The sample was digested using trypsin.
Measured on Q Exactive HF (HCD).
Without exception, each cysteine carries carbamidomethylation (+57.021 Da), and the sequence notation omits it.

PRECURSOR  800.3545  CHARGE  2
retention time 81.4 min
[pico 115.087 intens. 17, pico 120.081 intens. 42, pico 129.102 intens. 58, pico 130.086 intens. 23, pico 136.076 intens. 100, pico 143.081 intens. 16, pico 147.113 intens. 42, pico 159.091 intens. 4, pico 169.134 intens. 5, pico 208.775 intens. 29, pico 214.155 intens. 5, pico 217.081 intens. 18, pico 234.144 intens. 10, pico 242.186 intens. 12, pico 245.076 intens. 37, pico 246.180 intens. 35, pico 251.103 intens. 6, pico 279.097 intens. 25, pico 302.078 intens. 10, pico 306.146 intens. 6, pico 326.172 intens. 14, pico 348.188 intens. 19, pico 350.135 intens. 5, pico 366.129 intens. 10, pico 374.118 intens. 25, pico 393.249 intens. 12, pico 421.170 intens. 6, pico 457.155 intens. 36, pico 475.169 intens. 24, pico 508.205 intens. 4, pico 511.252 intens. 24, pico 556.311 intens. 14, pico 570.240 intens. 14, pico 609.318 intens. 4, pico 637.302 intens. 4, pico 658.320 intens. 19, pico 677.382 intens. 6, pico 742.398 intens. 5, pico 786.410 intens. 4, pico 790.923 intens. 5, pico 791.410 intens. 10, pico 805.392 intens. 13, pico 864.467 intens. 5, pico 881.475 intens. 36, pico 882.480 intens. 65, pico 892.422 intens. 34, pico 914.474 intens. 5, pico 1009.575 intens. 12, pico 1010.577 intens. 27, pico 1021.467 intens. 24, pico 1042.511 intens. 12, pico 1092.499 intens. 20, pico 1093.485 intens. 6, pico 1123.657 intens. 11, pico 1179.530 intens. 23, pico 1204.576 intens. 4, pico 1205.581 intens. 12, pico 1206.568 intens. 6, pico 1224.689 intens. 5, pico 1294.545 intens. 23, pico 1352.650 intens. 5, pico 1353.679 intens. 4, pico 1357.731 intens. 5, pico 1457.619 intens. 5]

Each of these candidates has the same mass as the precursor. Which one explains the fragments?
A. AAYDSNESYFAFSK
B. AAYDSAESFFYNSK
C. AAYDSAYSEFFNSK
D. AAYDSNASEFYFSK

Candidate B.

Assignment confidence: 99%
Annotated peaks: 147.113 y1 | 234.144 y2 | 348.188 y3 | 511.252 y4 | 658.320 y5 | 805.392 y6 | 892.422 y7 | 1021.467 y8 | 1092.499 y9 | 1179.530 y10 | 1294.545 y11 | 1457.619 y12 | 143.081 b2 | 306.146 b3 | 421.170 b4 | 508.205 b5 | 129.102 y1-H2O | 130.086 y1-NH3 | 115.087 a2 | 217.081 int(ES) | 251.103 int(YD-CO) | 279.097 int(YD) | 350.135 int(AYD) | 366.129 int(YDS) | 120.081 Imm-F | 136.076 Imm-Y
Further peaks fit a co-eluting peptide: DEETLKPVEYFVK (2+, m/z 798.91): 245.076 b2 | 246.180 y2 | 374.118 b3 | 393.249 y3 | 475.169 b4 | 556.311 y4 | 881.475 y7 | 1009.575 y8 | 1204.576 b10